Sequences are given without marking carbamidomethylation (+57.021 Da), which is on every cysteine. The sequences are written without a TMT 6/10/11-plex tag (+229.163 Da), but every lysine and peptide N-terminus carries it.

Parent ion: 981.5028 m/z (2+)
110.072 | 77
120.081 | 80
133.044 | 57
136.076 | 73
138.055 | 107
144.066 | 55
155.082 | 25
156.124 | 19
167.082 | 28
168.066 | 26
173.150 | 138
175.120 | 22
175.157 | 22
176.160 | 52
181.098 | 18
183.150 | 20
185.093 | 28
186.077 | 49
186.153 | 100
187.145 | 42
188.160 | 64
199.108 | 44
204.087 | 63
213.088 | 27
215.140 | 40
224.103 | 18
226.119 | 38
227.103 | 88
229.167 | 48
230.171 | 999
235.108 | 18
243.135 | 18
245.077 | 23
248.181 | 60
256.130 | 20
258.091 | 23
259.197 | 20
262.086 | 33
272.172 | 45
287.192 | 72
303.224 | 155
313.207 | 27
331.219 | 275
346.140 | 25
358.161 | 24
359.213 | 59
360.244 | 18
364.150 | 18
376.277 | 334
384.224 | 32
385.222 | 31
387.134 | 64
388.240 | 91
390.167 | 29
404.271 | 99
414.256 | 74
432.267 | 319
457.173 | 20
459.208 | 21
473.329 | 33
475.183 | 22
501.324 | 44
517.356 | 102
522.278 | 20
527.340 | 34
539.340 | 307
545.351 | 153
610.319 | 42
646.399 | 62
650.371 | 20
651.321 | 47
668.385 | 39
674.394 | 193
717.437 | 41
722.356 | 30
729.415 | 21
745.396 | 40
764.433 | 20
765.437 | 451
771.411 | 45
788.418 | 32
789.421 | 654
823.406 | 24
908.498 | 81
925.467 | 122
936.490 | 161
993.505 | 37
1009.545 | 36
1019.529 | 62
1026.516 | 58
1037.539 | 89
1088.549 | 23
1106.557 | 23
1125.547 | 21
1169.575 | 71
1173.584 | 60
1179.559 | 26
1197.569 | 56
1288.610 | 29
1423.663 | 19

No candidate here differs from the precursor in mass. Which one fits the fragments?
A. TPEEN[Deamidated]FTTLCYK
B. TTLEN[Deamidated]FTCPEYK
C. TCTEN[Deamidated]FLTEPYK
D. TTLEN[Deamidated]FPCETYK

It is B, TTLEN[Deamidated]FTCPEYK. Match counts for b and y ions: 4 for A, 17 for B, 6 for C and 12 for D.

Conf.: 99%
Marked peaks: 376.28 y1 +K; 539.34 y2 +Y; 668.39 y3 +E; 765.44 y4 +P; 925.47 y5 +C; 1026.52 y6 +T; 1173.58 y7 +F; 1288.61 y8 +N[Deamidated]; 331.22 b1 +T; 432.27 b2 +T; 545.35 b3 +L; 674.39 b4 +E; 789.42 b5 +N[Deamidated]; 936.49 b6 +F; 1037.54 b7 +T; 1197.57 b8 +C; 1423.66 b10 +PE; 650.37 y3-H2O; 414.26 b2-H2O; 527.34 b3-H2O; 771.41 b5-H2O; 1019.53 b7-H2O; 1179.56 b8-H2O; 303.22 a1; 404.27 a2; 517.36 a3; 646.40 a4; 908.50 a6; 1009.55 a7; 1169.58 a8; 187.15 internal TL-CO; 199.11 internal PE-CO; 215.14 internal TL; 227.10 internal PE; 243.14 internal LE; 245.08 internal EN[Deamidated]; 258.09 internal CP; 262.09 internal TC; 346.14 internal N[Deamidated]FT-H2O; 358.16 internal LEN[Deamidated]; 364.15 internal N[Deamidated]FT; 387.13 internal CPE; 390.17 internal PEY; 459.21 internal TLEN[Deamidated]; 120.08 F immonium; 133.04 C(cam) immonium; 136.08 Y immonium; 230.17 whole tag